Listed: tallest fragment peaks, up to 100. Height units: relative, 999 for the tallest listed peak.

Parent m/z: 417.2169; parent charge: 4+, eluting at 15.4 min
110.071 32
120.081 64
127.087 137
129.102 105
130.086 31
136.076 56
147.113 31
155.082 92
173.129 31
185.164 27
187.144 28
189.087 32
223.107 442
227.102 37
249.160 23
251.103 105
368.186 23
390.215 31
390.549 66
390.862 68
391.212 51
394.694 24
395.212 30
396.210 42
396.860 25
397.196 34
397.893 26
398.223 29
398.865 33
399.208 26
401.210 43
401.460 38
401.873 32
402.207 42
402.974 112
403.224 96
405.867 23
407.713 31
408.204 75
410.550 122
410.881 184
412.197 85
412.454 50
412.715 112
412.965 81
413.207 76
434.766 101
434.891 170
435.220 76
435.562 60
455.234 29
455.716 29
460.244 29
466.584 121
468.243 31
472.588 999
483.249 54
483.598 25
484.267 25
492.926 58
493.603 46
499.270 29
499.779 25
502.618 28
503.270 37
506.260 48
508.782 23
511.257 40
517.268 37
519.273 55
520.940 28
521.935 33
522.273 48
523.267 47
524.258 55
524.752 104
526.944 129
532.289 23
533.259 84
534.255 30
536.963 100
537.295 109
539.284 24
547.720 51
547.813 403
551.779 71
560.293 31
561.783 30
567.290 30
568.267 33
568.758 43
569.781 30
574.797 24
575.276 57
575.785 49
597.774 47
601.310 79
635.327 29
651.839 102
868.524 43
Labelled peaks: imm. H = 110.071, y1-H2O = 129.102, y1-NH3 = 130.086, imm. Y = 136.076, y1 = 147.113, a2 = 223.107, b2 = 251.103, y9+++ = 368.186, internal-HRT = 395.212, y10+++ = 401.210, precursor-H2O++++ = 412.715, precursor-NH3++++ = 412.965, y11+++ = 434.891, y12+++ = 472.588, y8++ = 483.249, y13+++ = 526.944, b9-H2O++ = 539.284, y9++ = 551.779, y10++ = 601.310, y11++ = 651.839
Shortlist:
* SYLTVHHRTHTGEK (98%)
Molecular formula: C72H112N24O22
Precursor error: +0.1 ppm
Share of listed intensity explained: 38%
Precursor neutral mass: 1664.838 Da
Residues the ladder does not order: H7-E13

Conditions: Recorded for this sample: run type: standard. Fragmentation was carried out by HCD. These are synthetic peptides, not a digest.